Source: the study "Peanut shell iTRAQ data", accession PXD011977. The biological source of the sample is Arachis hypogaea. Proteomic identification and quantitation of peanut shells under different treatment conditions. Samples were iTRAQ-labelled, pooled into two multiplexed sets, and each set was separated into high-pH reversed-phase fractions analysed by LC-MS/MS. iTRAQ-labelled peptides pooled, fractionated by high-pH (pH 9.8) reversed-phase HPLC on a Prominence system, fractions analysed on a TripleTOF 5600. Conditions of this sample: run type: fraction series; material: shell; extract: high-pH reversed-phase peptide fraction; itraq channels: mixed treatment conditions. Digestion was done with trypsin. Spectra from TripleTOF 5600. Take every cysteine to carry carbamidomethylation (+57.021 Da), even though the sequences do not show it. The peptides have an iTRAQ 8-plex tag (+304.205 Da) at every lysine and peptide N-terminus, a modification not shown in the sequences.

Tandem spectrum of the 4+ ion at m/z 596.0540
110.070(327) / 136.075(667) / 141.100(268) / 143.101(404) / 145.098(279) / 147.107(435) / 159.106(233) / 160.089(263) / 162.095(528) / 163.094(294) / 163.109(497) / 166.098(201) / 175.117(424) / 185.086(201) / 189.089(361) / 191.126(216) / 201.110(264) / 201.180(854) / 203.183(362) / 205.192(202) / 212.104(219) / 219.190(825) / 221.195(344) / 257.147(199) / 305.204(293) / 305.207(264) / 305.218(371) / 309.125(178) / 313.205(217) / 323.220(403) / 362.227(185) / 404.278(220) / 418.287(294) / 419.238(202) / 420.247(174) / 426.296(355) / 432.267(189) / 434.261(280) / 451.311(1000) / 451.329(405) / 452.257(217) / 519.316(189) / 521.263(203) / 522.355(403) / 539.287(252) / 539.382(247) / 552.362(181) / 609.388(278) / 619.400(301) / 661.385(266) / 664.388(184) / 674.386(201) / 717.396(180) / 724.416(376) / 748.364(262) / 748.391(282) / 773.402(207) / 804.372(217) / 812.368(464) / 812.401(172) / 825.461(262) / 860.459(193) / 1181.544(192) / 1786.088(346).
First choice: M(+15.99)SASDPNSAIYVTDSAK
Confidence in the match: 99%
Modifications: oxidation on M1
Formula: C87[13C]14H165N25[15N]2O36S
Calculated monoisotopic mass: 2380.2042 Da
Mass error: -7.2 ppm
Annotation:
110.070(327) <?> / 136.075(667) <imm Y> / 141.100(268) <?> / 143.101(404) <?> / 145.098(279) <?> / 147.107(435) <?> / 159.106(233) <?> / 160.089(263) <?> / 162.095(528) <?> / 163.094(294) <?> / 163.109(497) <?> / 166.098(201) <?> / 175.117(424) <?> / 185.086(201) <?> / 189.089(361) <?> / 191.126(216) <?> / 201.110(264) <?> / 201.180(854) <?> / 203.183(362) <?> / 205.192(202) <?> / 212.104(219) <?> / 219.190(825) <?> / 221.195(344) <?> / 257.147(199) <?> / 305.204(293) <?> / 305.207(264) <?> / 305.218(371) <?> / 309.125(178) <?> / 313.205(217) <?> / 323.220(403) <?> / 362.227(185) <?> / 404.278(220) <?> / 418.287(294) <?> / 419.238(202) <?> / 420.247(174) <?> / 426.296(355) <?> / 432.267(189) <?> / 434.261(280) <?> / 451.311(1000) <y1> / 451.329(405) <?> / 452.257(217) <b1> / 519.316(189) <?> / 521.263(203) <b2-H2O> / 522.355(403) <y2> / 539.287(252) <b2> / 539.382(247) <?> / 552.362(181) <?> / 609.388(278) <y3> / 619.400(301) <?> / 661.385(266) <?> / 664.388(184) <?> / 674.386(201) <?> / 717.396(180) <?> / 724.416(376) <y4> / 748.364(262) <?> / 748.391(282) <?> / 773.402(207) <?> / 804.372(217) <?> / 812.368(464) <b5> / 812.401(172) <?> / 825.461(262) <y5> / 860.459(193) <?> / 1181.544(192) <b9> / 1786.088(346) <?>.